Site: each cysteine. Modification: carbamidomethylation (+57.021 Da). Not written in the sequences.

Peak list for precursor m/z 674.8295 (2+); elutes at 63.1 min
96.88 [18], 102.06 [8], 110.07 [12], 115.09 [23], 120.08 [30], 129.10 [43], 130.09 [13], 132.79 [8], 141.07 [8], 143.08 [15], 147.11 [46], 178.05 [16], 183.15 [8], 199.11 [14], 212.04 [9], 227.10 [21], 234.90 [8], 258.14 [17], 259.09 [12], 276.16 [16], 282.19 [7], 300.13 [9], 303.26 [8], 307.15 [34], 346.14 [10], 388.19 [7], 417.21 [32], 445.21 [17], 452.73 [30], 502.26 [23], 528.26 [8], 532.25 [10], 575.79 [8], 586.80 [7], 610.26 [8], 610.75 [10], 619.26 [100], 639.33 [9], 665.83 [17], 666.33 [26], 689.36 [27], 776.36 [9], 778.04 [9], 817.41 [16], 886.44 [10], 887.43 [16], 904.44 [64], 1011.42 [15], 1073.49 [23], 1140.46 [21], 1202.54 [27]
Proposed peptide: (pyro)-QSFVSQQREEK - almost certain, 99%
Molecular formula: C57H89N17O21 | Monoisotopic mass: 1347.6419 Da | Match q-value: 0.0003 | Protein: Protein KRI1 (KRI1, P42846) | Residues: 155-165 | Taxon: Saccharomyces cerevisiae | Precursor neutral mass: 1347.644 Da | Residues the ladder does not order: Q1-S2, Q7-E9
Peak labels:
- 102.06: imm(E)
- 120.08: imm(F)
- 129.10: y(1)-H2O
- 130.09: y(1)-NH3
- 147.11: y(1)
- 258.14: y(2)-H2O
- 259.09: int. EE
- 276.16: y(2)
- 346.14: b(3)
- 417.21: a(4)
- 445.21: b(4)
- 452.73: y(7)++
- 502.26: y(8)++
- 528.26: b(9)-H2O++
- 532.25: b(5)
- 575.79: y(9)++
- 665.83: parent-H2O++
- 666.33: parent-NH3++
- 689.36: y(5)
- 817.41: y(6)
- 886.44: y(7)-H2O
- 887.43: y(7)-NH3
- 904.44: y(7)
- 1073.49: b(9)
- 1202.54: b(10)

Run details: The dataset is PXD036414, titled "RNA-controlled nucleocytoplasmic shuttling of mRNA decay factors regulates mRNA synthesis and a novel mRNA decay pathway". Taxon: Saccharomyces cerevisiae. The study asks how nucleocytoplasmic shuttling of the yeast mRNA decay factor Xrn1, imported by the karyopherin Kap120 through two nuclear localization sequences, controls mRNA synthesis and decay. Proteomics runs profile the interactome of FLAG-tagged Xrn1 purified from yeast. The sample: treatment: anti-FLAG pull-down (bait Xrn1-FLAG); extract: SDS-PAGE in-gel tryptic digest. Proteins were digested with trypsin. The spectra come from Q Exactive, and fragmentation was by HCD.